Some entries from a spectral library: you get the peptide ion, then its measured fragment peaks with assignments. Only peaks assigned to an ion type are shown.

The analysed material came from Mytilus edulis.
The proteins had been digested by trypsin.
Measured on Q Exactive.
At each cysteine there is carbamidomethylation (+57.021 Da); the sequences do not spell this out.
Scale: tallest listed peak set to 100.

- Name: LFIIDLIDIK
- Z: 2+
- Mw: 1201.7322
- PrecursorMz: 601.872
84.081[17%] = imm K-NH3
86.096[100%] = imm L/I
120.080[69%] = imm F
129.102[18%] = y1-H2O
130.085[12%] = y1-NH3
147.112[16%] = y1
199.179[12%] = internal-II-CO
201.122[8%] = internal-ID-CO
227.174[4%] = internal-II
229.117[14%] = internal-ID
233.164[69%] = a2
260.195[20%] = y2
261.159[41%] = b2
342.201[26%] = internal-IID
357.211[2%] = y3-H2O
374.244[3%] = b3
375.221[13%] = y3
455.284[13%] = internal-IIDL
457.228[16%] = internal-DLID
488.303[7%] = y4
716.417[20%] = y6
829.492[19%] = y7
942.589[25%] = y8
1089.649[4%] = y9
$$$$
Confidence: 99%

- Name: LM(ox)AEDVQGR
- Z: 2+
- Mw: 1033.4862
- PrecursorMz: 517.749
72.081[40%] = imm V
84.044[23%] = imm E-H2O
86.096[99%] = imm L/I
88.039[4%] = imm D
101.071[10%] = imm Q
102.055[19%] = imm E
104.052[12%] = imm M
112.087[9%] = imm R-NH3
158.091[4%] = y1-NH3
175.118[22%] = y1
197.127[15%] = b2-CH4SO
232.138[10%] = y2
261.126[15%] = b2
316.112[9%] = internal-AED
343.170[4%] = y3-NH3
360.196[10%] = y3
459.265[27%] = y4
485.746[13%] = prec-CH4SO 2+
574.292[26%] = y5
703.332[28%] = y6
774.370[100%] = y7
857.407[11%] = y8-CH4SO
921.398[7%] = y8
$$$$
Confidence: 99%